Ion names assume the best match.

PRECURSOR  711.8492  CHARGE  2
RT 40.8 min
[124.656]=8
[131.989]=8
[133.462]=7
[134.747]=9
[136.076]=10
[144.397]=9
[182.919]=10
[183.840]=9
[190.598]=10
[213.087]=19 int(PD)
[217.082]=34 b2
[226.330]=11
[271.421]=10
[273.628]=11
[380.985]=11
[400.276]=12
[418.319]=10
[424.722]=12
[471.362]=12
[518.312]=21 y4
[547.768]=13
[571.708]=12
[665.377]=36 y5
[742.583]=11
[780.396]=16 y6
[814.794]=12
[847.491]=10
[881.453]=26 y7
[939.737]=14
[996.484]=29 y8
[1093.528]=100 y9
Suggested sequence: TDIPDTDFPVFR (near certain)
Formula: C65H95N15O21 | Theoretical neutral mass: 1421.6827 Da | Error: +0.8 ppm | Intensity explained: 54% | Bonds covered: 7 of 11 | Precursor neutral mass: 1421.684 Da | Order taken from the database: T1-D2, P9-R12

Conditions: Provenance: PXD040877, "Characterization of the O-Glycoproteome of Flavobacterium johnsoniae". Organism(s): Flavobacterium johnsoniae UW101. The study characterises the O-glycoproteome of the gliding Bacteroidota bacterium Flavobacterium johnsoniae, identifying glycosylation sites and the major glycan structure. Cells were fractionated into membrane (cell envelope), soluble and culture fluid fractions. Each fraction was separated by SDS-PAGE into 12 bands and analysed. Sample details: strain: UW101; extract: SDS-PAGE gel bands, trypsin digest. Proteolysis: trypsin. The peptides were measured on Orbitrap Fusion Lumos.